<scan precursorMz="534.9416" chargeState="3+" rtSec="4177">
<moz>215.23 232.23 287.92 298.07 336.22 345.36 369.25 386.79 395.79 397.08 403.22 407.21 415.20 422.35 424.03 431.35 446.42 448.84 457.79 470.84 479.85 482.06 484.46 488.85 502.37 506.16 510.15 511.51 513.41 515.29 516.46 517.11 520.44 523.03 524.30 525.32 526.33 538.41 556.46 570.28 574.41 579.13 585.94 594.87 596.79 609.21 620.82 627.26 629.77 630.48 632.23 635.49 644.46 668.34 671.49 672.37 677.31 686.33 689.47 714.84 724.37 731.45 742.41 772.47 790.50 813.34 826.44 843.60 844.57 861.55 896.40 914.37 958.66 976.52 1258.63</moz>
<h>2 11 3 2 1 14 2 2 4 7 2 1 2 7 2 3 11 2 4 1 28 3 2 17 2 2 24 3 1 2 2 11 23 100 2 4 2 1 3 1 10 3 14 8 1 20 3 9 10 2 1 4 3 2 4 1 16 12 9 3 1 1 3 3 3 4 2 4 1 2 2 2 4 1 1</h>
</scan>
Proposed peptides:
  EWVIVDATDQTLGR: very high, 99%
Chemical formula: C70H111N19O24
Precursor mass error: -1.2 ppm
Share of listed intensity explained: 45%
Cleavages seen: 11 of 13
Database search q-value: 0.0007
Species: Bacteroides thetaiotaomicron
Observed mass: 1601.803 Da
Stretches of unproven order: E1-W2, I4-V5
Fragment annotation: 232.23 = y2, 287.92 = y5++, 345.36 = y3, 386.79 = y7-H2O++, 395.79 = y7++, 422.35 = y8-H2O++, 431.35 = y8++, 446.42 = y4, 448.84 = b8-H2O++, 457.79 = b8++, 479.85 = y9-H2O++, 488.85 = y9++, 515.29 = b9++, 556.46 = y5-H2O, 574.41 = y5, 585.94 = y11-H2O++, 594.87 = y11++, 629.77 = b11++, 635.49 = y12-H2O++, 644.46 = y12++, 671.49 = y6-H2O, 672.37 = y6-H2O iso1, 677.31 = b12-H2O++, 686.33 = b12++, 689.47 = y6, 714.84 = b13++, 742.41 = b6, 772.47 = y7-H2O, 790.50 = y7, 861.55 = y8, 976.52 = y9

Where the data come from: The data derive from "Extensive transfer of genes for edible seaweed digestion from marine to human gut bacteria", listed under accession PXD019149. Organism: Bacteroides thetaiotaomicron. Proteins were subjected to digestion with trypsin. Recorded with CID fragmentation (instrument: LTQ Orbitrap Classic). Fragment masses are of low resolution, good to about 0.5 m/z.